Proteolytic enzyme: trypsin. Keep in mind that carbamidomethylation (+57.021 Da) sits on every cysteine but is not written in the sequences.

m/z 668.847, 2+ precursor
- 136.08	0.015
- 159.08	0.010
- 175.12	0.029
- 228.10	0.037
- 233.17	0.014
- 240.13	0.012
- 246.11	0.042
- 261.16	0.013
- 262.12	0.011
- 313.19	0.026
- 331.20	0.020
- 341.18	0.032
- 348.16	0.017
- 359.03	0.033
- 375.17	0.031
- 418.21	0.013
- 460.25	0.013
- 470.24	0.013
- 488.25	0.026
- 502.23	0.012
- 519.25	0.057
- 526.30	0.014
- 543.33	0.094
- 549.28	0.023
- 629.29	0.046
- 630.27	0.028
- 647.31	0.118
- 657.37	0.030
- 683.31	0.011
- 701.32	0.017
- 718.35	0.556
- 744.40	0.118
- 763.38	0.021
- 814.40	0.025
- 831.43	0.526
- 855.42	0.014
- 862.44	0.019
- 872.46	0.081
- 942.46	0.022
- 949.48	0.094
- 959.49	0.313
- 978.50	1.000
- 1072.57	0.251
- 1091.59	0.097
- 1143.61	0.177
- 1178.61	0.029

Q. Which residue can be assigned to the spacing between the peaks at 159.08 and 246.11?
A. The residue matching the gap of 87.03 is serine (S), residue mass 87.03.

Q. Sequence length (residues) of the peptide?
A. Length: 12 residues.

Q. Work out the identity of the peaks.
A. 175.12 -> y(1) | 418.21 -> y(3) | 519.25 -> y(4) | 647.31 -> y(5) | 718.35 -> y(6) | 831.43 -> y(7) | 978.50 -> y(8) | 1091.59 -> y(9) | 1178.61 -> y(10) | 159.08 -> b(2) | 246.11 -> b(3) | 502.23 -> y(4)-NH3 | 701.32 -> y(6)-NH3 | 814.40 -> y(7)-NH3 | 228.10 -> b(3)-H2O | 341.18 -> b(4)-H2O | 488.25 -> b(5)-H2O | 233.17 -> int IF-CO | 261.16 -> int IF | 313.19 -> int LAQ | 460.25 -> int FLAQ

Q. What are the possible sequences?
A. TGSIFLAQTQDR
Reliability: high

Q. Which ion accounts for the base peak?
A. m/z 978.50, ion y(8), the last 8 residues (FLAQTQDR), charge 1+.

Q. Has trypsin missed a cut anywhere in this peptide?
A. It has none.

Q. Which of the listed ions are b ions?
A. b2 and b3.